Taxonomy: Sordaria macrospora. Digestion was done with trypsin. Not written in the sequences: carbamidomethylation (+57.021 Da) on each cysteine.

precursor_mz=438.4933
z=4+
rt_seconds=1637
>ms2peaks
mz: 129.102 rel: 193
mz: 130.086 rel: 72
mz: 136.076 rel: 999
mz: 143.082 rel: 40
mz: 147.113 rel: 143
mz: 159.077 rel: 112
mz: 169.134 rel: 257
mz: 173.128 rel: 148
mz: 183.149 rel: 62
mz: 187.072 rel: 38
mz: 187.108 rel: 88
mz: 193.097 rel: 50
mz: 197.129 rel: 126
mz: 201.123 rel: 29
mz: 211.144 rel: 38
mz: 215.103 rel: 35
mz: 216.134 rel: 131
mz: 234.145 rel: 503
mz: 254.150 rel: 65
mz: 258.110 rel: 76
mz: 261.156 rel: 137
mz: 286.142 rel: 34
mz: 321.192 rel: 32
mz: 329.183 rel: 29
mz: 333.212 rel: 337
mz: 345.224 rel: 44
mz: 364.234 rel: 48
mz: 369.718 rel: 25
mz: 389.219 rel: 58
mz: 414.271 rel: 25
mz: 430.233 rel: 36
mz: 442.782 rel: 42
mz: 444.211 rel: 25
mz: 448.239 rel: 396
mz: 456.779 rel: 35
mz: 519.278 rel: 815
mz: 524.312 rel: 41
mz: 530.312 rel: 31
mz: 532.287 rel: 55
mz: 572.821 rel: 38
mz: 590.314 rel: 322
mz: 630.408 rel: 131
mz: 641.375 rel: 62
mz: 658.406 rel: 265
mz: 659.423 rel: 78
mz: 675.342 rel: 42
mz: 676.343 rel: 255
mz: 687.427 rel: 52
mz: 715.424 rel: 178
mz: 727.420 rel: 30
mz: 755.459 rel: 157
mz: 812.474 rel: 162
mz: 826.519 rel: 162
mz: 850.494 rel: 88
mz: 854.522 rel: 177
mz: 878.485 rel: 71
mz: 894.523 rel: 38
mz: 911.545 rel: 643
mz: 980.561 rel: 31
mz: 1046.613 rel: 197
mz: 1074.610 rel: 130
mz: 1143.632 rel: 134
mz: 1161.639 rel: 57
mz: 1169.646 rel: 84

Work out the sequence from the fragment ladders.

The precursor is at m/z 438.4933, its charge is 4+, and its neutral mass is 1749.944 Da.

The y series goes from the C-terminus, and its starting value is water plus a proton (19.018):
y1 147.113: +128.095 = K
y2 234.145: +87.032 = S
y3 333.212: +99.067 = V
y4 448.239: +115.027 = D
y5 519.278: +71.039 = A
y6 590.314: +71.036 = A
Final y -> MH+: 1160.64 = an open gap

Reading from the N-terminal end, the b series starts at a proton (1.007):
b 658.406: +657.399 = an open gap
b 755.459: +97.053 = P
b 854.522: +99.063 = V
b 911.545: +57.023 = G
b 1074.610: +163.065 = Y
b 1161.639: +87.029 = S

Sequence with mass gaps: [gap 657.399]PVGYSAADVSK.

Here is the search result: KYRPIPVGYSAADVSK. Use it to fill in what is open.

KYRPI weighs 657.396, for the gap of 657.399.
Whole peptide: calculated 1749.941 Da, measured 1749.944.

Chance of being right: 0.99
Peak annotations: 129.102 is y1-H2O; 130.086 is y1-NH3; 136.076 is Imm-Y; 143.082 is int AA; 147.113 is y1; 159.077 is int SA; 169.134 is int PV-CO; 183.149 is int PI-CO; 187.072 is int AD; 187.108 is int VS; 197.129 is int PV; 211.144 is int PI; 215.103 is int DV; 216.134 is y2-H2O; 234.145 is y2; 254.150 is int PVG; 258.110 is int AAD; 286.142 is int ADV; 321.192 is b5-NH3^2; 333.212 is y3; 369.718 is b6-NH3^2; 430.233 is y4-H2O; 448.239 is y4; 519.278 is y5; 590.314 is y6; 630.408 is a5; 641.375 is b5-NH3; 658.406 is b5; 755.459 is b6; 854.522 is b7; 894.523 is b8-NH3; 911.545 is b8; 1046.613 is a9; 1074.610 is b9; 1143.632 is b10-H2O; 1161.639 is b10